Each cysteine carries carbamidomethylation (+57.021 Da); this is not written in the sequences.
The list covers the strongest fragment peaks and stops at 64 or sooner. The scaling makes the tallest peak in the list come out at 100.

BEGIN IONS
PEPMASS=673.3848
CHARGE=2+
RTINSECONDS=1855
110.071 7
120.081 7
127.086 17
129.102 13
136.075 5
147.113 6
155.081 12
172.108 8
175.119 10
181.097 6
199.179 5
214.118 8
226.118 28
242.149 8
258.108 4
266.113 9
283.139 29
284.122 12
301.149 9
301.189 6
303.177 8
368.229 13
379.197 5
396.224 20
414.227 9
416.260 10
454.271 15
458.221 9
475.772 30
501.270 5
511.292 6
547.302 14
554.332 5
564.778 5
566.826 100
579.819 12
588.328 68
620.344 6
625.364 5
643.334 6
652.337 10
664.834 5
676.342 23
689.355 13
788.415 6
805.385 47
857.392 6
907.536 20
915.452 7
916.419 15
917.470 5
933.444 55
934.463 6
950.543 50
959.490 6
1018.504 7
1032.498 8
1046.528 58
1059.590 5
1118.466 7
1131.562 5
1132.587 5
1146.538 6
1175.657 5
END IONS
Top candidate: GLPGAPGK[+43.0058]AGPVGPK - 90%
Elemental formula: C60H100N18O17
Calculated monoisotopic mass: 1344.7514 Da
Matched intensity: 31%
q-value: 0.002
Protein match: Ficolin-1 (FCN1, O00602)
Residues: 76-90
Protein's organism: Homo sapiens
Observed mass: 1344.755 Da
Residues whose order the peaks leave open: G1-L2, P3-G4, P6-K8, G10-V12, G13-P14
Identified fragments:
y1-H2O	129.102
y1	147.113
int PGA	226.118
int GAPG	283.139
y3	301.189
a5	368.229
b5	396.224
y10^2	475.772
y11^2	511.292
y6	554.332
y13-NH3^2	579.819
y13^2	588.328
y7	625.364
y10	950.543
y13	1175.657

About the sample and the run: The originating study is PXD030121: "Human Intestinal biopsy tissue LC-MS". Source organism: Homo sapiens. Sample conditions: material: colon biopsy tissue; clinical group: severe ulcerative colitis; treatment: none (no infliximab history). The peptides result from digestion with trypsin. MS instrument: Orbitrap Exploris 480 | fragmentation: HCD.